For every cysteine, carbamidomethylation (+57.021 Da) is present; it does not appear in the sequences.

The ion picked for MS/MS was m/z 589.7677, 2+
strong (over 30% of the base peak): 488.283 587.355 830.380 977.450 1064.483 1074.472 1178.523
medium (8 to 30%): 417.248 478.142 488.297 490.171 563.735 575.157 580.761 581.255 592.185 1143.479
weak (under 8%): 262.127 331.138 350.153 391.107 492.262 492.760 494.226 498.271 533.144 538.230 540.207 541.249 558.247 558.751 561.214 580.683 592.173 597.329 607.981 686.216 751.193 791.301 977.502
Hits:
#1 NSFY[+79.9663]VALER (confidence 0.99)
Elemental formula: C50H76N13O18P
Calculated monoisotopic mass: 1177.5169 Da
Precursor error: +3.4 ppm
Stretches of unproven order: L7-R9
Ion assignments: 417.248 -> y(3), 488.283 -> y(4), 587.355 -> y(5), 830.380 -> y(6), 977.450 -> y(7), 1064.483 -> y(8), 592.185 -> b(4), 331.138 -> b(3)-H2O, 575.157 -> b(4)-NH3, 580.761 -> precursor-H2O++, 581.255 -> precursor-NH3++, 1178.523 -> precursor, 391.107 -> internal FY[+79.9663], 490.171 -> internal FY[+79.9663]V, 561.214 -> internal FY[+79.9663]VA

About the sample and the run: Source organism: Homo sapiens. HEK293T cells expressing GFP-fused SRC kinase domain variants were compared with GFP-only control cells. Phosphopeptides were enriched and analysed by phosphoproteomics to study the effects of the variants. enzyme=trypsin.